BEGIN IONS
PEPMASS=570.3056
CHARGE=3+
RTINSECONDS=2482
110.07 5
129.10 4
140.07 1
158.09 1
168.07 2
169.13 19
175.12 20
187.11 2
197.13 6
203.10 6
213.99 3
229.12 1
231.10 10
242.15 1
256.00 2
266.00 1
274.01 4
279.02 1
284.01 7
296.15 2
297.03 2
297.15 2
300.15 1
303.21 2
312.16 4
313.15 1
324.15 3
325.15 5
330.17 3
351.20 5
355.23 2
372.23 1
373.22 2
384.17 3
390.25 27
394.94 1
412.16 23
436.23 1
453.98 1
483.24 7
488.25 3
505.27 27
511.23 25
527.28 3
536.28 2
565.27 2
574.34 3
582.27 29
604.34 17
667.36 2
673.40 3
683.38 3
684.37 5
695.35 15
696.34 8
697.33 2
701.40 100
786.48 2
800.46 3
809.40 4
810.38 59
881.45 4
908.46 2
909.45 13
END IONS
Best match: [Gln->pyro-Glu]-QYHVAIDVVPVDSKR
Probability correct: 99%
Could also be: none
Mods: cyclisation to pyroglutamate on the N-terminus; Precursor mass error: +0.3 ppm; Intensity explained: 82%; Bond coverage: 12 of 14; Protein match: T-box transcription factor TBX22 (TBX22, Q9Y458); Species: Homo sapiens; Order not shown by the fragments: Q1-H3
Peaks accounted for: 110.07: H immonium; 158.09: y1-NH3+; 169.13: int(VP-CO); 175.12: y1+; 197.13: int(VP); 229.12: int(ID); 300.15: int(AID); 303.21: y2+; 312.16: int(PVD); 351.20: y6++; 372.23: y3-H2O+; 373.22: y3-NH3+; 384.17: a3+; 390.25: y3+; 412.16: b3+; 483.24: a4+; 488.25: y4-NH3+; 505.27: y4+; 511.23: b4+; 527.28: int(PVDSK); 582.27: b5+; 604.34: y5+; 667.36: a6+; 683.38: y6-H2O+; 684.37: y6-NH3+; 695.35: b6+; 701.40: y6+; 800.46: y7+; 810.38: b7+; 881.45: a8+; 909.45: b8+

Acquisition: This sample is of Homo sapiens origin. Protease: trypsin. Method used for fragmentation: HCD.